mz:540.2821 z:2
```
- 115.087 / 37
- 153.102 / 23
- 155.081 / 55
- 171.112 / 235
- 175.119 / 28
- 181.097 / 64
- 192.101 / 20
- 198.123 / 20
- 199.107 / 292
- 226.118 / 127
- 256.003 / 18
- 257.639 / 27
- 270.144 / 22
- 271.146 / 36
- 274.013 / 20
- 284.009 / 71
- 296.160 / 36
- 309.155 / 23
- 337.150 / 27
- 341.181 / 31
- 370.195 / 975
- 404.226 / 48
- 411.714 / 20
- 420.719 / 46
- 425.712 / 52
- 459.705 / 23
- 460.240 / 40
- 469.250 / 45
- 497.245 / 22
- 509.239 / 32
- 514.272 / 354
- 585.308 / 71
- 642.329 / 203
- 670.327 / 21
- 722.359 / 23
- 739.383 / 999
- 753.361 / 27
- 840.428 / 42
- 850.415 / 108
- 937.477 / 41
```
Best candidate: AAPTPGAPQNR (near certain)
Error: -2.1 ppm
Protein: Splicing factor YJU2 (YJU2, Q9BW85)
Organism: Homo sapiens
Fragment ions:
  739.383 y7
  370.195 y7++
  514.272 y4
  199.107 internal-PT
  171.112 internal-PT-CO
  642.329 y6
  226.118 internal-PQ
  585.308 y5
  181.097 internal-PT-H2O
  155.081 internal-PG
  420.719 y8++
  469.250 y9++
  840.428 y8
  937.477 y9
  460.240 y9-H2O++
  115.087 a2
  296.160 internal-PTP
  341.181 b4
  175.119 y1
  722.359 y7-NH3
  270.144 internal-APT
  497.245 y4-NH3
  411.714 y8-H2O++
  198.123 internal-PQ-CO

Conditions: Material from Homo sapiens was analysed. Method used for fragmentation: HCD.